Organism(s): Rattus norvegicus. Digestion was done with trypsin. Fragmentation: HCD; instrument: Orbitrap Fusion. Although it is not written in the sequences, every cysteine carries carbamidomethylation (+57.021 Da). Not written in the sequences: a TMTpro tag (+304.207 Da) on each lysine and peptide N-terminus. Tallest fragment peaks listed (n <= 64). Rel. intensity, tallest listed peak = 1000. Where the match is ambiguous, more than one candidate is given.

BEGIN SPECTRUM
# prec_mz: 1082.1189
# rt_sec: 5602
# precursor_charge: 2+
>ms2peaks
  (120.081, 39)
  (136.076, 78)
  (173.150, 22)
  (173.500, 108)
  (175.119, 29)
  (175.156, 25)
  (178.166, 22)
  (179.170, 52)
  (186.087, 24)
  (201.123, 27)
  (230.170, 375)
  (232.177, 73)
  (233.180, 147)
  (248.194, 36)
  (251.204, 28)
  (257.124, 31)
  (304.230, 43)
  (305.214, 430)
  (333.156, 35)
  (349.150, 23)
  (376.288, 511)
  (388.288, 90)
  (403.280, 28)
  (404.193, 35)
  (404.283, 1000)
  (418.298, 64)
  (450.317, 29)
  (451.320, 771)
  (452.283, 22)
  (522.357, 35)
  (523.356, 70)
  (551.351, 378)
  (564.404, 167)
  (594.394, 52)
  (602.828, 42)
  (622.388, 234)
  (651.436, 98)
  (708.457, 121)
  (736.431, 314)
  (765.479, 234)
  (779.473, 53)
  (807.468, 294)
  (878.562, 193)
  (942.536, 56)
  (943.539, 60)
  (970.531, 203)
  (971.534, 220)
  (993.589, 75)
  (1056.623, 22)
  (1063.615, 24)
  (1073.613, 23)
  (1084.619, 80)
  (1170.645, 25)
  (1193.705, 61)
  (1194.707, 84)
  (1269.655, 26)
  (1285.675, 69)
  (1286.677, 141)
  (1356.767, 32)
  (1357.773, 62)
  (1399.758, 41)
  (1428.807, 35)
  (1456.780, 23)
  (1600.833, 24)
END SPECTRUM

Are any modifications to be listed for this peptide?
No, nothing to report.

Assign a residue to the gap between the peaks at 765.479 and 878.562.
They sit 113.083 apart, and that matches leucine or isoleucine (L/I) (residue mass 113.084).

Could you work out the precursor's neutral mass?
2162.223 Da, from (m/z − 1.00728) × 2.

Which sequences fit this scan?
VFANAYLSDLGGSIK, 99%

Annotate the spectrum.
451.320 [y1] | 564.404 [y2] | 651.436 [y3] | 708.457 [y4] | 765.479 [y5] | 878.562 [y6] | 993.589 [y7] | 1193.705 [y9] | 1356.767 [y10] | 404.283 [b1] | 551.351 [b2] | 622.388 [b3] | 736.431 [b4] | 807.468 [b5] | 970.531 [b6] | 1170.645 [b8] | 1285.675 [b9] | 376.288 [a1] | 523.356 [a2] | 594.394 [a3] | 779.473 [a5] | 942.536 [a6] | 1073.613 [parent-NH3++] | 186.087 [internal AN] | 201.123 [internal LS] | 257.124 [internal ANA] | 333.156 [internal FAN] | 349.150 [internal NAY] | 404.193 [internal FANA] | 120.081 [immonium F] | 136.076 [immonium Y] | 305.214 [tag ion] | 943.539 [a6 isotope] | 971.534 [b6 isotope] | 1194.707 [y9 isotope]

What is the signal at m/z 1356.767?
The signal at m/z 1356.767 is annotated y10: the last 10 residues (YLSDLGGSIK), charge 1+.

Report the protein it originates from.
Aldehyde dehydrogenase 1A1 (Aldh1a1, P51647), residues 114 to 128.

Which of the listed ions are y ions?
y1, y2, y3, y4, y5, y6, y7, y9 and y10.